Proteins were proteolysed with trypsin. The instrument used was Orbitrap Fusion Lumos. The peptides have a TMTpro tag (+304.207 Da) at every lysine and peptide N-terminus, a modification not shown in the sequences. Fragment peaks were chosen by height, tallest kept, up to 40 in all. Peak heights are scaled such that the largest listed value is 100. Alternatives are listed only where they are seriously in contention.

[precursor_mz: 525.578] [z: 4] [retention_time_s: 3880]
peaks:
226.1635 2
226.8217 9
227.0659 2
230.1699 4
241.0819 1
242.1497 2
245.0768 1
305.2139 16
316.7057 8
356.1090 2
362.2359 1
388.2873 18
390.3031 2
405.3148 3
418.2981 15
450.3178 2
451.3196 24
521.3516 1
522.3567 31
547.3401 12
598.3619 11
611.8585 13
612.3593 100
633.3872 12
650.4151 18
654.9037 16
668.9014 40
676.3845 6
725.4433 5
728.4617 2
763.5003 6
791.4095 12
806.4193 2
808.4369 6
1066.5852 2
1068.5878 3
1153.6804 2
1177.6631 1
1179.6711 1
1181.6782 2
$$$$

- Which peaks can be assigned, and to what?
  [(451.32, "y1 +K"), (226.16, "y1++"), (522.36, "y2 +A"), (650.42, "y3 +Q"), (763.50, "y4 +L"), (418.30, "b1 +I"), (547.34, "b2 +E"), (676.38, "b3 +E"), (791.41, "b4 +D"), (612.36, "b5++ +K"), (668.90, "b6++ +I"), (725.44, "b7++ +L"), (633.39, "y3-NH3"), (390.30, "a1"), (227.07, "int. ED-H2O"), (242.15, "int. LQ"), (245.08, "int. ED"), (806.42, "int. EEDK"), (305.21, "cleaved tag")]

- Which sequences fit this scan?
  IEEDKILQAK
Confidence in the match: firm